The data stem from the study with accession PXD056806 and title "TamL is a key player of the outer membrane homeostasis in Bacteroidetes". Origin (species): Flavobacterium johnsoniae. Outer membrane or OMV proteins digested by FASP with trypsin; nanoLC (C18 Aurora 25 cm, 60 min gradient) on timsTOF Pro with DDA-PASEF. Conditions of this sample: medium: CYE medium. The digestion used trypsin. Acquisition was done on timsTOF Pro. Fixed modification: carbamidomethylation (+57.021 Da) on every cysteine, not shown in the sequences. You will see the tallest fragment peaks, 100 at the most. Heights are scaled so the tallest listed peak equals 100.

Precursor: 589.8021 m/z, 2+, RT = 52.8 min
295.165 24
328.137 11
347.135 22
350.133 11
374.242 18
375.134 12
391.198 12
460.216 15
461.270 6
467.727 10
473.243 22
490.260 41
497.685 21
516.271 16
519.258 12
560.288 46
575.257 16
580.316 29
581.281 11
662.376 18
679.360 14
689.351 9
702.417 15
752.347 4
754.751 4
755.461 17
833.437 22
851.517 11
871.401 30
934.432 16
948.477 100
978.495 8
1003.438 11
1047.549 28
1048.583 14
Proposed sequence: MVDMQLSNIK
Estimated probability: 0.99
Other contenders: none found
Formula: C49H87N13O16S2
Theoretical neutral mass: 1177.5835 Da
Mass error: +5.2 ppm
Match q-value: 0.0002
Protein: N-acetylmuramic acid 6-phosphate etherase (murQ, A0A1M5P4X9)
Position in protein: 222-231
Organism: Flavobacterium johnsoniae
Precursor neutral mass: 1177.590 Da
Residues the ladder does not order: D3-M4, Q5-L6, N8-K10
Ions assigned: 328.137 [b3-H2O] | 374.242 [y3] | 375.134 [internal-DMQ] | 461.270 [y4] | 581.281 [precursor-NH3++] | 702.417 [y6] | 948.477 [y8] | 1047.549 [y9]